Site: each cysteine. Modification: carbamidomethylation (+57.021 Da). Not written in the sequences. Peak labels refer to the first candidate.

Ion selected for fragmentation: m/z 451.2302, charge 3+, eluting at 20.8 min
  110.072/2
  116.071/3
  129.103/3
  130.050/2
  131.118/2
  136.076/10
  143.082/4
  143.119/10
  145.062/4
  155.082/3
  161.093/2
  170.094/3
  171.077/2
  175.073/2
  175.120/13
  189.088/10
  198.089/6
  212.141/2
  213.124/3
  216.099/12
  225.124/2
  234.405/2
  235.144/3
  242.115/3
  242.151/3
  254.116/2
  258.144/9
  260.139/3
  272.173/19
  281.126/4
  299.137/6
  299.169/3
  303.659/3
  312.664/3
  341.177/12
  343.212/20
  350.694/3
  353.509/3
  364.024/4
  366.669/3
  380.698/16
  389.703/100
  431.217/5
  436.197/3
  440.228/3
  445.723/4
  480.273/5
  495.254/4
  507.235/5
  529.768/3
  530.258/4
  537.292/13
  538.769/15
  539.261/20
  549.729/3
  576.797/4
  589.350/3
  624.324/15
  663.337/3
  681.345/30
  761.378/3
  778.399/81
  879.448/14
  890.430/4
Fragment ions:
- 110.072: immonium H
- 145.062: b(2)
- 155.082: int(PG)
- 161.093: int(ST-CO)
- 171.077: int(ST-H2O)
- 175.120: y(1)
- 189.088: int(ST)
- 198.089: int(QS-H2O)
- 216.099: int(QS)
- 242.115: int(PGS)
- 242.151: int(IQ)
- 258.144: b(3)
- 272.173: y(2)
- 299.137: int(PGSG)
- 303.659: y(6)-H2O²⁺
- 312.664: y(6)²⁺
- 341.177: y(7)²⁺
- 343.212: y(3)
- 380.698: y(8)-H2O²⁺
- 389.703: y(8)²⁺
- 431.217: y(9)-H2O²⁺
- 436.197: int(PGSGH)
- 440.228: y(9)²⁺
- 480.273: y(4)
- 507.235: int(PGSGHA)
- 537.292: y(5)
- 538.769: y(11)-H2O²⁺
- 539.261: y(11)-NH3²⁺
- 624.324: y(6)
- 663.337: y(7)-H2O
- 681.345: y(7)
- 761.378: y(8)-NH3
- 778.399: y(8)
- 879.448: y(9)
Matches:
1) SGIQSTPGSGHAPR [secure]
Modified residues: none
Monoisotopic mass: 1350.6640 Da
Error: +3.5 ppm
Explained intensity: 82%
Bond coverage: 11 of 13
Protein: Palmitoyltransferase ZDHHC5 (ZDHHC5, Q9C0B5)
Protein positions: 569-582
Organism: Homo sapiens
Measured neutral mass: 1350.669 Da

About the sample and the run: Species: Homo sapiens. For these spectra the fragmentation method was HCD.